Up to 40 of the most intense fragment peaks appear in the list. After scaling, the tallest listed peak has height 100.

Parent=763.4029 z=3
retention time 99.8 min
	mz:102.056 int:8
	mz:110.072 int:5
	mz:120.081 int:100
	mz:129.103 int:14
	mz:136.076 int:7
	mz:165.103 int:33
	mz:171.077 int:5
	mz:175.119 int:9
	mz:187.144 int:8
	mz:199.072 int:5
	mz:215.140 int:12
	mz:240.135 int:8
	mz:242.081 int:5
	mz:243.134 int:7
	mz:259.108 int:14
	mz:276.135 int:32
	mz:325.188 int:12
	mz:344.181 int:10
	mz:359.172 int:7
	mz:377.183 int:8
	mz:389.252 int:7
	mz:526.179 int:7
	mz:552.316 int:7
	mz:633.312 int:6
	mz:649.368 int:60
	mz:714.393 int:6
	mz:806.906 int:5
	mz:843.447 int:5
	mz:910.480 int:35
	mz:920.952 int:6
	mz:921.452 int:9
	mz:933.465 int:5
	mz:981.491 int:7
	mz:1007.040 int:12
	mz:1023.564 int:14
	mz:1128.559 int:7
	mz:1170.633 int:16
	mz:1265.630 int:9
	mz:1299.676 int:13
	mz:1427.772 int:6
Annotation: 175.119 = y1 +R, 389.252 = y3 +LT, 552.316 = y4 +Y, 649.368 = y5 +P, 325.188 = y5 2+, 910.480 = y7 +FN, 1023.564 = y8 +L, 1170.633 = y9 +F, 1299.676 = y10 +E, 1427.772 = y11 +K, 714.393 = y11 2+, 276.135 = b2 +FQ, 377.183 = b3 +T, 259.108 = b2-NH3, 359.172 = b3-H2O, 187.144 = internal-TL-CO, 215.140 = internal-TL, 243.134 = internal-LE, 344.181 = internal-TLE, 102.056 = imm(E), 120.081 = imm(F), 136.076 = imm(Y)
Plausible peptides: {"FQTLELEKEFLFNPYLTR": 0.99}
Chemical formula: C109H162N24O30
Precursor error: -0.9 ppm
Share of listed intensity explained: 72%
Taxon: Homo sapiens
Observed mass: 2287.187 Da
Stretches of unproven order: F1-Q2, L4-E7, F12-N13, L16-T17

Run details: Source species: Homo sapiens. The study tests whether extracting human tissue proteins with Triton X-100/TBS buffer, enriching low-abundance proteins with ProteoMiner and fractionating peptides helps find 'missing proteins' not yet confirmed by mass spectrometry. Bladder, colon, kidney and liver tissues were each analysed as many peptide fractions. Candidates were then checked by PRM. Sample conditions: material: kidney tissue; method: LC-MS/MS, Q Exactive HF. Proteolytic enzyme: trypsin. The spectra were recorded with HCD fragmentation.